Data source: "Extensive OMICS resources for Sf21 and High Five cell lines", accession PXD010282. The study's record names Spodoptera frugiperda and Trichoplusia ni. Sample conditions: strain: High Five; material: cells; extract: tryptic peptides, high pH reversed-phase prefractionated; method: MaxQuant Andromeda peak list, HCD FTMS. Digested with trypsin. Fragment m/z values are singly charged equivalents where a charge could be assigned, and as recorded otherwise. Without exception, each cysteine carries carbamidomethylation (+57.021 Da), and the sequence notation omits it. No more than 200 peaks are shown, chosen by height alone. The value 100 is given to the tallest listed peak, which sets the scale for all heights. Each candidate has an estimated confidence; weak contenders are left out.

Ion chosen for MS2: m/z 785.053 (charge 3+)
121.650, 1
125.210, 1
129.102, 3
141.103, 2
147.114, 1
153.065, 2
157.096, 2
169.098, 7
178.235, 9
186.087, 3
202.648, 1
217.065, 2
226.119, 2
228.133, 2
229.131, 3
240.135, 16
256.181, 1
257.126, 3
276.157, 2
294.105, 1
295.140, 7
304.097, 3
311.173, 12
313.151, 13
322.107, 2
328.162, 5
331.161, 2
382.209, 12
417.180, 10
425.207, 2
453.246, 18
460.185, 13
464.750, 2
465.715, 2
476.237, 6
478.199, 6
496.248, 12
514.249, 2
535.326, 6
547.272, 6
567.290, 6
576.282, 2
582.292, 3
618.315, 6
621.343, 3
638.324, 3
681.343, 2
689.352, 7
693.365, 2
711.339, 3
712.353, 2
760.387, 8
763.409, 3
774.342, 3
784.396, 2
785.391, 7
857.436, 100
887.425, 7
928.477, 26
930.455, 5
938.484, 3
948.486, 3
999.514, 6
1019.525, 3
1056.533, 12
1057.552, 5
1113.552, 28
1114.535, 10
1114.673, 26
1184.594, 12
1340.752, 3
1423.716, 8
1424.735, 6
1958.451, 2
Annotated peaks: 129.102 (a1), 141.103 (int. AP-CO), 147.114 (y1), 157.096 (b1), 169.098 (int. AP), 186.087 (int. GGA), 226.119 (b2-H2O), 240.135 (int. AAP), 257.126 (int. GGAA), 276.157 (y2), 304.097 (int. SSM[Oxidation]-H2O), 311.173 (int. PVGG), 313.151 (b3-H2O), 322.107 (int. SSM[Oxidation]), 331.161 (b3), 382.209 (int. PVGGA), 453.246 (int. PVGGAA), 460.185 (b4-H2O), 464.750 (y10²⁺), 476.237 (y4), 478.199 (b4), 547.272 (y5), 618.315 (y6), 689.352 (y7), 712.353 (y17²⁺), 760.387 (y8), 857.436 (y9), 928.477 (y10), 930.455 (b10), 938.484 (y23²⁺), 999.514 (y11), 1056.533 (y12), 1113.552 (y13), 1184.594 (y14), 1423.716 (y17)
Top hit: [Carbamyl]-LSSM[Oxidation]PVGGAAPAAAGGAAPAAAAAEEK 90%
Modifications: carbamylation on the N-terminus and oxidation on M4
Explained intensity: 67%
Backbone bonds with an ion: 17 of 26
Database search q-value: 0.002
Protein: Large ribosomal subunit protein P2 (LOC113502816, A0A7E5WJL7)
Protein's organism: Trichoplusia ni
Measured neutral mass: 2352.137 Da